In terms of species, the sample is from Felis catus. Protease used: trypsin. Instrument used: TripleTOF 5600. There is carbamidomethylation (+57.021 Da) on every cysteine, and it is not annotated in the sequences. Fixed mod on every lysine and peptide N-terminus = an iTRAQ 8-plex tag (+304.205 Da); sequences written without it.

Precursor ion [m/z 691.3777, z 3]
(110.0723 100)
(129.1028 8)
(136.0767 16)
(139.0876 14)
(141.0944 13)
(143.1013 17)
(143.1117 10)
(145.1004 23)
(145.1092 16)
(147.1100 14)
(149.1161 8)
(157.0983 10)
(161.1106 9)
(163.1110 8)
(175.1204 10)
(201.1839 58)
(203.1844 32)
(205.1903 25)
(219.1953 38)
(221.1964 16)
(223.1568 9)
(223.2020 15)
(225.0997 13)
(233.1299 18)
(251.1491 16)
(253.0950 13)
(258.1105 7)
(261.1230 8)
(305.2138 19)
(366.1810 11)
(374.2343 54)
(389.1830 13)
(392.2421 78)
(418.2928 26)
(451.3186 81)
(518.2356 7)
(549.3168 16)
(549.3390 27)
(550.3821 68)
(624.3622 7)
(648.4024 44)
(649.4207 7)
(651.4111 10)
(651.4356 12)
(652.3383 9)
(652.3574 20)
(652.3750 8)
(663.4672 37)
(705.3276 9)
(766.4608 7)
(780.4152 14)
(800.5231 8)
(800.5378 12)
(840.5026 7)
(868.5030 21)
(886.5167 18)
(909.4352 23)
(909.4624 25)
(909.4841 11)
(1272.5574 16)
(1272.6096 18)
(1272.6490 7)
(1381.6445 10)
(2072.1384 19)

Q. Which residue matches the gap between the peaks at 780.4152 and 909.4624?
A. It works out to 129.0472, which fits glutamate (E) (residue mass 129.0426).

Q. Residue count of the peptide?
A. Residue count: 12.

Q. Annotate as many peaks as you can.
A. y1 +K at 451.3186, y2 +V at 550.3821, y3 +L at 663.4672, y4 +H at 800.5231, b1 +S at 392.2421, b3 +PY at 652.3574, b4 +Q at 780.4152, b5 +E at 909.4624, b8 +FTD at 1272.6096, b9(2+) +H at 705.3276, a3 at 624.3622, int. PYQ at 389.1830, immonium H at 110.0723, immonium Y at 136.0767, cleaved tag at 305.2138

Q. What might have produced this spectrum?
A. SPYQEFTDHLVK [99%]

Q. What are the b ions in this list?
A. b1, b3, b4, b5, b8 and b9.